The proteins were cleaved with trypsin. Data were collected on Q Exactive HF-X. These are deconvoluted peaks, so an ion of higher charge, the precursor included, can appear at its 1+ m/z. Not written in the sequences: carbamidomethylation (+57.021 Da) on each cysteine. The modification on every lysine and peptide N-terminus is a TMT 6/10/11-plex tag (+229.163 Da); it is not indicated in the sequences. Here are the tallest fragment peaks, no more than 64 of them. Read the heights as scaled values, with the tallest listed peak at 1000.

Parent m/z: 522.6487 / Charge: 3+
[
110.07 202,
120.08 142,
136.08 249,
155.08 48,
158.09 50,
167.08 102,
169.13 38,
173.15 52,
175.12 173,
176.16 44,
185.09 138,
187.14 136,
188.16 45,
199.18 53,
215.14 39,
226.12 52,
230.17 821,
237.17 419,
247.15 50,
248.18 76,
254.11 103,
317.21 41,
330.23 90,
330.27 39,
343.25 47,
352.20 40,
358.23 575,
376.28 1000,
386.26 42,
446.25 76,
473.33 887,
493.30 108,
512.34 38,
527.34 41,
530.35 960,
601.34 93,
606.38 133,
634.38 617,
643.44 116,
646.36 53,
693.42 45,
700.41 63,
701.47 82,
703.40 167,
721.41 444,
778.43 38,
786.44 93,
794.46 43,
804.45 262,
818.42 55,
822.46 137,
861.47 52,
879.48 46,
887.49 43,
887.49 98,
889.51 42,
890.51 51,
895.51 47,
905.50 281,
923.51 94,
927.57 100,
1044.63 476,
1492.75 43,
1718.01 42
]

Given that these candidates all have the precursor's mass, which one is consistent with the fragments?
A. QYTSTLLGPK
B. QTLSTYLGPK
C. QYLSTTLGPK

C (QYLSTTLGPK). Counting the matched b and y ions gives 7 for A, 7 for B and 10 for C.

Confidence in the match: 0.99
Peak labels:
imm(Y)	136.08
GP internal	155.08
TL-CO internal	187.14
TL internal	215.14
tag ion	230.17
y2++	237.17
a1+	330.23
b1+	358.23
y1+	376.28
y2+	473.33
a2+	493.30
y3-H2O+	512.34
y3+	530.35
a3+	606.38
b3+	634.38
y4+	643.44
a4+	693.42
b4-H2O+	703.40
b4+	721.41
a5+	794.46
b5-H2O+	804.45
b5+	822.46
a6+	895.51
b6-H2O+	905.50
b6+	923.51